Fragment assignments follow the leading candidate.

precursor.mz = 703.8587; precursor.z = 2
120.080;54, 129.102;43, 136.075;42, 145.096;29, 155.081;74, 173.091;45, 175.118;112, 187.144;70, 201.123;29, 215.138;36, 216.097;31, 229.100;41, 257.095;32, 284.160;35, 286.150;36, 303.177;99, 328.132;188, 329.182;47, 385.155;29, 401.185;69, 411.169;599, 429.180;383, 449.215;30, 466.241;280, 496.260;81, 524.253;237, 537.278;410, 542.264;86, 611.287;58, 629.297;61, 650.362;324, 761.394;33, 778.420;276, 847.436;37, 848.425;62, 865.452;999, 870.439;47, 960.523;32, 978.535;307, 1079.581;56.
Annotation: 175.118 (y1); 303.177 (y2); 466.241 (y3); 537.278 (y4); 650.362 (y5); 778.420 (y6); 865.452 (y7); 978.535 (y8); 1079.581 (y9); 257.095 (b2); 328.132 (b3); 429.180 (b4); 542.264 (b5); 629.297 (b6); 870.439 (b8); 286.150 (y2-NH3); 449.215 (y3-NH3); 761.394 (y6-NH3); 847.436 (y7-H2O); 848.425 (y7-NH3); 960.523 (y8-H2O); 411.169 (b4-H2O); 524.253 (b5-H2O); 611.287 (b6-H2O); 229.100 (a2); 401.185 (a4); 145.096 (internal AT-CO); 155.081 (internal AT-H2O); 173.091 (internal AT); 187.144 (internal TL-CO); 201.123 (internal LS); 215.138 (internal TL); 216.097 (internal SQ); 329.182 (internal LSQ); 136.075 (Imm-Y)
Matches: {"C[Pyro-carbamidomethyl]LATLSQIAYQR": "75%"}

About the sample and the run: Sample source (organism): Mus musculus. Recorded for this sample: material: keratinocytes; genotype: Cre-inducible TurboID-MAP3K1 transgenic. The digestion used trypsin. Acquired on Orbitrap Eclipse with HCD.